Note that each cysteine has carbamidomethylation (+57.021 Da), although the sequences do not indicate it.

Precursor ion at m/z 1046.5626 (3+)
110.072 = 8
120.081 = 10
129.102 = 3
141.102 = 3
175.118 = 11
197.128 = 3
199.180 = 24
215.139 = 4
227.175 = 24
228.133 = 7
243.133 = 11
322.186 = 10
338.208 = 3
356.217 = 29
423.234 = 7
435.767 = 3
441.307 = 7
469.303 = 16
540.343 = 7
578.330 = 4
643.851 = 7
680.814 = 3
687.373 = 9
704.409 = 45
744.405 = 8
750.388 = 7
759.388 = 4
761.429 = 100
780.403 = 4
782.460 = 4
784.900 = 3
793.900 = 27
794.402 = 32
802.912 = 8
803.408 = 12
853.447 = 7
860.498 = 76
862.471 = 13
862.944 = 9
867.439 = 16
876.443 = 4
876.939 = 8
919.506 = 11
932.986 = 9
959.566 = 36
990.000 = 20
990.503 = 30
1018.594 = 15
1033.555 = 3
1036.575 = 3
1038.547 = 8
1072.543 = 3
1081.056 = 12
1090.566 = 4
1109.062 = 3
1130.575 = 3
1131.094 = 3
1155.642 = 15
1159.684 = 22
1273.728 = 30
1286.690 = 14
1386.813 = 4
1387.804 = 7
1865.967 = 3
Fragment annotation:
ion	m/z
immonium H	110.07
immonium F	120.08
y1+	175.12
internal-LT-H2O	197.13
a2+	199.18
internal-LT	215.14
b2+	227.18
internal-IN	228.13
internal-LE	243.13
y2+	322.19
b3-H2O+	338.21
b3+	356.22
y3+	423.23
a4+	441.31
b4+	469.30
b10++	578.33
b11++	643.85
b12++	687.37
y6+	704.41
y7-NH3+	744.41
b14-H2O++	750.39
b14++	759.39
y7+	761.43
b7+	782.46
b15-H2O++	793.90
b15-H2O++ isotope	794.40
b15++	802.91
b15++ isotope	803.41
y8+	860.50
b16-H2O++	867.44
b16++	876.44
b16++ isotope	876.94
b17++	932.99
y9+	959.57
b18++	990.00
b18++ isotope	990.50
b9+	1018.59
b20-H2O++	1081.06
b21-NH3++	1131.09
b10+	1155.64
y11+	1159.68
y12+	1273.73
b11+	1286.69
y13+	1386.81
Possible sequences: {"LLEILAEHVHMSSGSFINISVVGPALTFR": "98%"}
Calculated mass: 3136.6743 Da
Error: -2.7 ppm
Explained intensity: 88%
Source protein: Receptor-type tyrosine-protein phosphatase-like N (PTPRN, Q16849)
Location: 489-517
Species: Homo sapiens
Observed mass: 3136.666 Da

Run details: Organism of origin: Homo sapiens. Digested with trypsin. MS2 fragmentation method: HCD.